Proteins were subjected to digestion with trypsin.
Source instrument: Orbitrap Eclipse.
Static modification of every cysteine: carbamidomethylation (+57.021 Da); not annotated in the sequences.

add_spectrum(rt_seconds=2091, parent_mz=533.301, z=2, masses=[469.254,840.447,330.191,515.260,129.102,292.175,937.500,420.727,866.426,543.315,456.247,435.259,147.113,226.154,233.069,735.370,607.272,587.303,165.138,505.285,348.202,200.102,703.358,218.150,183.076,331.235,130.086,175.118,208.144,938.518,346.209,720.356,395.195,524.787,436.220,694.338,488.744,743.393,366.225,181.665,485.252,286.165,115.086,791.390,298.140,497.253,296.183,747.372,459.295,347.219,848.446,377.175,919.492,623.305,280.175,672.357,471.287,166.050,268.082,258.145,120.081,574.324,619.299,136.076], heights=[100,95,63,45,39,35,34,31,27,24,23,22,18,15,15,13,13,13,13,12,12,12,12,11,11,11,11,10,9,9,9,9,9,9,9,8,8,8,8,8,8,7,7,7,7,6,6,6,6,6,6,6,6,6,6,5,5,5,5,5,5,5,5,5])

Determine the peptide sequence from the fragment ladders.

Since the precursor at m/z 533.301 has charge 2+, its neutral mass is 1064.587 Da.

y series, read from the C-terminus, starting from water plus a proton (19.018):
y1 147.113: +128.095 = K
y2 218.150: +71.037 = A
y3 331.235: +113.085 = L/I
y5 543.315: +212.080 = a gap (could be D + P, in either order)
y6 672.357: +129.042 = E
y7 743.393: +71.036 = A
y8 840.447: +97.054 = P
y9 937.500: +97.053 = P
Gap from the last y ion to MH+: 128.09 = K

b series, N-terminal end first, starting from the mass of a proton (1.007):
b2 226.154: +225.147 = a gap (could be K + P, in either order)
b? 735.370: +509.216 = a stretch of undetermined residues
b? 848.446: +113.076 = L/I
b? 919.492: +71.046 = A
Whole peptide (MH+, less water) minus the last b ion: 128.09 = K

Combined: KPPAE{212.080}LAK. These steps give only the mass of each gap. L stands for leucine or isoleucine, which have the same mass.

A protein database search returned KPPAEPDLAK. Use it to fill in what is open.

Gap 212.080 -> PD (212.080)
The whole peptide comes to 1064.587 Da, against 1064.587 measured.

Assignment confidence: 0.99
Peaks accounted for: 469.254 (y9++) | 840.447 (y8) | 129.102 (y1-H2O) | 937.500 (y9) | 420.727 (y8++) | 543.315 (y5) | 147.113 (y1) | 226.154 (b2) | 735.370 (b7) | 607.272 (internal PPAEPD) | 218.150 (y2) | 331.235 (y3) | 130.086 (y1-NH3) | 208.144 (b2-H2O) | 395.195 (internal PPAE) | 524.787 (parent-NH3++) | 743.393 (y7) | 298.140 (internal PAE) | 848.446 (b8) | 919.492 (b9) | 623.305 (internal PAEPDL) | 672.357 (y6)